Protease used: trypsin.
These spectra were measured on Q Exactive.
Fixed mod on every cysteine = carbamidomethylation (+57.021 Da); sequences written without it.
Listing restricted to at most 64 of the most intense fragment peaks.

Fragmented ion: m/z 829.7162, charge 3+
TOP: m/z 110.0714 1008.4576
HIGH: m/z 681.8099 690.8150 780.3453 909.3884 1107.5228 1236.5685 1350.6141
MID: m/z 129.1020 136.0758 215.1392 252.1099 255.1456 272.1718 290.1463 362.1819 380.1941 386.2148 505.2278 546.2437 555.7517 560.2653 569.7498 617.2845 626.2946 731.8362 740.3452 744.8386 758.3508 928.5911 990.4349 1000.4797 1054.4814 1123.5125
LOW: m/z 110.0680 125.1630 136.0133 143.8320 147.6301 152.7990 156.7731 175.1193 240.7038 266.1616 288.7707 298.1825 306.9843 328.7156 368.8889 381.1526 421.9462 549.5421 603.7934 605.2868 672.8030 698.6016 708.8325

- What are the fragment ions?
  110.07 [imm H], 136.08 [imm Y], 175.12 [y1], 215.14 [a2], 252.11 [int. HN], 255.15 [y2-NH3], 266.16 [int. HK], 272.17 [y2], 362.18 [b3-H2O], 380.19 [b3], 381.15 [int. HNE], 386.21 [y3], 546.24 [y4], 560.27 [b9-H2O²⁺], 617.28 [y5], 626.29 [b10²⁺], 681.81 [b11-H2O²⁺], 690.82 [b11²⁺], 731.84 [b12-NH3²⁺], 740.35 [b12²⁺], 780.35 [y6], 909.39 [y7], 990.43 [y16²⁺], 1000.48 [b8], 1008.46 [y8], 1054.48 [y17²⁺], 1107.52 [y9], 1236.57 [y10], 1350.61 [y11]

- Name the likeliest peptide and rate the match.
  EIHKEEYAHNEVVEYACNPR
Confidence in the match: firm